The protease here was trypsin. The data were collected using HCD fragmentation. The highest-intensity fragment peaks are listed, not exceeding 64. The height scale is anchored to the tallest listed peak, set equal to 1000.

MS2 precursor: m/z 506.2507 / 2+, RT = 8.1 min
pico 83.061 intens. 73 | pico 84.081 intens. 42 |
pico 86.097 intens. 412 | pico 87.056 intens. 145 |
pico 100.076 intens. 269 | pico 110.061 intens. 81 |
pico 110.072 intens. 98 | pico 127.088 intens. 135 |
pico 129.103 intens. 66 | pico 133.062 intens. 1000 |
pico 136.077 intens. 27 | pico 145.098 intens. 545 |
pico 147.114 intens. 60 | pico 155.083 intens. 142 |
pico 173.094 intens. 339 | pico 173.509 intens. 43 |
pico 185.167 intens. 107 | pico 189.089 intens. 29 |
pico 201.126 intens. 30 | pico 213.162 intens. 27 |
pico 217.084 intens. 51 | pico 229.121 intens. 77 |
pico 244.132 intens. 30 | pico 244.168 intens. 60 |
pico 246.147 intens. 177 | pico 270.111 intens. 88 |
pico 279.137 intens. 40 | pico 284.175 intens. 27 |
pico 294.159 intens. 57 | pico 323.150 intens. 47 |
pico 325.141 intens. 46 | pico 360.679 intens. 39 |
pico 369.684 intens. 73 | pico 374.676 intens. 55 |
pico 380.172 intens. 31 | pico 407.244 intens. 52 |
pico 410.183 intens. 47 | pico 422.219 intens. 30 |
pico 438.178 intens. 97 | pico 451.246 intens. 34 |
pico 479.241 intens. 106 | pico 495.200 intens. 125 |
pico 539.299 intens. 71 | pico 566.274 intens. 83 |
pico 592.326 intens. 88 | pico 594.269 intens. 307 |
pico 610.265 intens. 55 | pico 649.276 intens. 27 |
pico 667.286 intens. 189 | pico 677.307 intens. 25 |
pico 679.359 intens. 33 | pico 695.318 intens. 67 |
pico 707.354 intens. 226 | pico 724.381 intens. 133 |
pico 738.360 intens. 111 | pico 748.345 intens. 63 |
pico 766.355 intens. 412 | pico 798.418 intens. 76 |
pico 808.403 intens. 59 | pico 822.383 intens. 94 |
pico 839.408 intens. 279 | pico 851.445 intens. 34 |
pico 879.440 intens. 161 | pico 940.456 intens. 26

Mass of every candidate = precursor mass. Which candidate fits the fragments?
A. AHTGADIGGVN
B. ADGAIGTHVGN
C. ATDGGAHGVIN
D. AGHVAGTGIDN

Choice C (ATDGGAHGVIN). Match counts for b and y ions: 3 for A, 3 for B, 11 for C and 3 for D.

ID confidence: confident, 99%
Identified fragments:
ion	m/z
L/I immonium	86.097
N immonium	87.056
H immonium	110.072
y1+	133.062
a2+	145.098
b2-H2O+	155.083
b2+	173.094
internal VI-CO	185.167
internal TD-CO	189.089
internal VI	213.162
internal TD	217.084
y2-NH3+	229.121
y2+	246.147
b3-H2O+	270.111
internal HGV	294.159
internal GGAH	323.150
b8-H2O++	325.141
b9-H2O++	374.676
internal HGVI	407.244
y5+	539.299
b7+	610.265
b8-H2O+	649.276
b8+	667.286
y8-NH3+	707.354
y8+	724.381
a9+	738.360
b9-H2O+	748.345
b9+	766.355
y9-NH3+	822.383
y9+	839.408
a10+	851.445
b10+	879.440
y10+	940.456